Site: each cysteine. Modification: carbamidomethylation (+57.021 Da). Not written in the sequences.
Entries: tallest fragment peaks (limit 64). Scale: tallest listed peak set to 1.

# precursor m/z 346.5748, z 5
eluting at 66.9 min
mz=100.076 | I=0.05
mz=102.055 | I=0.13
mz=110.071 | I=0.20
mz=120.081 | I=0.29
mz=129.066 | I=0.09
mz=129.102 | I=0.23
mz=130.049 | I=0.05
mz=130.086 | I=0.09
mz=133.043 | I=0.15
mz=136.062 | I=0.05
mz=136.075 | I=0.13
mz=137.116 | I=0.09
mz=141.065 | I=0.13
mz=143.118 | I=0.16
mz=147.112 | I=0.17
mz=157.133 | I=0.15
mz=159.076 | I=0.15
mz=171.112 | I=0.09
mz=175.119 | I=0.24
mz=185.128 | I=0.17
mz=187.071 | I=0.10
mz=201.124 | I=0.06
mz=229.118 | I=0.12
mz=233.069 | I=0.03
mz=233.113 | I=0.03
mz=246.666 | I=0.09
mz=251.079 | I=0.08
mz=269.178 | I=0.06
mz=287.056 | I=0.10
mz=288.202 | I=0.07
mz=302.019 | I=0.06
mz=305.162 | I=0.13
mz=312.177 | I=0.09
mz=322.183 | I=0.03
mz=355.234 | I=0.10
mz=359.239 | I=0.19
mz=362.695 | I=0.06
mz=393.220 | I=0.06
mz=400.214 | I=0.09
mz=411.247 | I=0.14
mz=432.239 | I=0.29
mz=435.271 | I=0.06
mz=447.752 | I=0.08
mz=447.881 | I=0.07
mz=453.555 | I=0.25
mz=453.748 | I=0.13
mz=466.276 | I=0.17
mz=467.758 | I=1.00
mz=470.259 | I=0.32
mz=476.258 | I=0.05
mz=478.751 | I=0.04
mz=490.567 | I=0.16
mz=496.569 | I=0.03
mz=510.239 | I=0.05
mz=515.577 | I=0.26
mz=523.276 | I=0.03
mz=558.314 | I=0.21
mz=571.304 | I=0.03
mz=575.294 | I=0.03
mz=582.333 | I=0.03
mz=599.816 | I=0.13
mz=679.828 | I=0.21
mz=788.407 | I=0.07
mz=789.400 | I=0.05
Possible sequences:
#1 LAGECGGKNFHFVHR: 99%
Modifications: only the fixed ones
Molecular formula: C76H113N25O20S
Calculated mass: 1727.8314 Da
Intensity explained: 33%
Cleavages seen: 9 of 14
Protein: Delta-1-pyrroline-5-carboxylate dehydrogenase, mitochondrial (ALDH4A1, P30038)
Location: 311-325
Organism: Homo sapiens
Annotated peaks: imm(E) = 102.055; imm(H) = 110.071; imm(F) = 120.081; imm(C(cam)) = 133.043; a2 = 157.133; y1 = 175.119; b2 = 185.128; y2 = 312.177; y10 3+ = 400.214; y3 = 411.247; y11 3+ = 453.555; y12 3+ = 496.569; y13 3+ = 515.577; y4 = 558.314; y9 2+ = 571.304; y10 2+ = 599.816; y11 2+ = 679.828

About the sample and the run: The analysed material came from Homo sapiens. Experimental condition: material: prostate tissue (FFPE radical prostatectomy); extract: whole cell protein extract, SAX fractionated; method: Super-SILAC spike-in reference, Q Exactive. Digested with trypsin. Peptide fragmentation: HCD.